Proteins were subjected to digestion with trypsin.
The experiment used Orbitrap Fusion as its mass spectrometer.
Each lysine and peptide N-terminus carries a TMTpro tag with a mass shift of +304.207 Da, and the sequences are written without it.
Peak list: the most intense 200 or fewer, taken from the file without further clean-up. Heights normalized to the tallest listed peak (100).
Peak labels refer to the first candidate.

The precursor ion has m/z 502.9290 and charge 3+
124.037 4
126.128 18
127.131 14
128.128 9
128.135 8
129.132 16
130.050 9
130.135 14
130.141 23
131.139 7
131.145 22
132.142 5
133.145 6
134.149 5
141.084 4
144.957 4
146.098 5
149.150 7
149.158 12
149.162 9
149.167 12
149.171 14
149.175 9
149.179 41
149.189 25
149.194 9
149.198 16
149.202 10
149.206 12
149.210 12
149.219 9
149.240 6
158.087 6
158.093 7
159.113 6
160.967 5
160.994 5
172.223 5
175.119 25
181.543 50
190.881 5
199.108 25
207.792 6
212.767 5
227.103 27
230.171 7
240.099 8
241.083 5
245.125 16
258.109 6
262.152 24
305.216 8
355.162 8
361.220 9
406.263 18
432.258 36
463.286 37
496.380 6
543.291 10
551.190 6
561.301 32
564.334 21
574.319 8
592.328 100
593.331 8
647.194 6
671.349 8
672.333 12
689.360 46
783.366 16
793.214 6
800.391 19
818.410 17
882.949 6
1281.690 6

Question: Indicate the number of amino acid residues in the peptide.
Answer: 11 residues in total.

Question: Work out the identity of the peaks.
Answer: y1 175.12, y2 262.15, y3 361.22, y4 432.26, y5 561.30, y6 689.36, b1 406.26, b2 463.29, b3 592.33, y1-NH3 158.09, y2-NH3 245.13, y5-H2O 543.29, y6-H2O 671.35, y6-NH3 672.33, y7-H2O 800.39, b3-H2O 574.32, a3 564.33, EP-CO internal 199.11, EP internal 227.10, EQ-H2O internal 240.10, EQ internal 258.11, PEQ internal 355.16, whole tag 305.22, reporter 126.13, reporter 127.13, reporter 128.13, reporter 128.14, reporter 129.13, reporter 130.14, reporter 130.14, reporter 131.14, reporter 131.15, reporter 132.14, reporter 133.15, reporter 134.15, b3 isotope 593.33

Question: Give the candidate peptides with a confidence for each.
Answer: TGEPEQEAVSR
Match confidence: secure